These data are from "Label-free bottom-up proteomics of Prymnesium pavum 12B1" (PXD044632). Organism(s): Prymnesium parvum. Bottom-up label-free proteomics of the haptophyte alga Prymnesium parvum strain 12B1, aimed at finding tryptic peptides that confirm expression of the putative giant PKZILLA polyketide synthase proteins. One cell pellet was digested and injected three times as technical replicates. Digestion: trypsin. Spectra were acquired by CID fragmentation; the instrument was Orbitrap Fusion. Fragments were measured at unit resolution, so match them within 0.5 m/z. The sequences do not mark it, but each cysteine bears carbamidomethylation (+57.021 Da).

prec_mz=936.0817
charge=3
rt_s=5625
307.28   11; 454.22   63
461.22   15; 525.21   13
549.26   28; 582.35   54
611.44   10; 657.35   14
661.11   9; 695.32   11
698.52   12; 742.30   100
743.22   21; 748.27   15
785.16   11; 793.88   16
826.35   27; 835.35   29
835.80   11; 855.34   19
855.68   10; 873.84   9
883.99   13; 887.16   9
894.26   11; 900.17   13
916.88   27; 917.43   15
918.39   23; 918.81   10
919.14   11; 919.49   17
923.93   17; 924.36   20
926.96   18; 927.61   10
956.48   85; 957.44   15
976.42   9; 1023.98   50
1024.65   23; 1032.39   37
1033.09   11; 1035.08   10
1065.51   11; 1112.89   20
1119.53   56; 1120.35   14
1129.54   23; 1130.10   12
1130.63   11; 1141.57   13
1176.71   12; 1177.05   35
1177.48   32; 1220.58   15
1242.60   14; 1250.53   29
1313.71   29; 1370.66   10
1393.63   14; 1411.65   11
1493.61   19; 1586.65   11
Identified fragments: 307.28 = y2 +CK, 454.22 = y3 +F, 525.21 = y4 +A, 582.35 = y5 +G, 742.30 = y6 +C, 855.34 = y7 +L, 956.48 = y8 +T, 1119.53 = y9 +Y, 1220.58 = y10 +T, 1493.61 = y13 +GDT, 1032.39 = b10, 1129.54 = b11 +P, 1242.60 = b12 +L, 1313.71 = b13 +A, 657.35 = b13²⁺, 1370.66 = b14 +G, 1586.65 = b16 +DT, 793.88 = b16²⁺, 976.42 = b19²⁺ +TYT, 1033.09 = b20²⁺ +L, 1112.89 = b21²⁺ +C, 1141.57 = b22²⁺ +G, 1177.05 = b23²⁺ +A, 1250.53 = b24²⁺ +F, 1023.98 = b20-H2O²⁺, 743.22 = y6 iso1, 957.44 = y8 iso1, 1120.35 = y9 iso1
What it could be:
1. LPQGSQSCSSPLAGDTTYTLCGAFCK 99%
Formula: C117H184N32O42S3; Mass error: -6.2 ppm; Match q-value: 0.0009; Protein: Uncharacterized protein (AB1Y20_023389, A0AB34JD40); Protein positions: 14-39; Species: Prymnesium parvum; Neutral mass: 2805.223 Da; Residues whose order the peaks leave open: L1-S10, D15-T16, C25-K26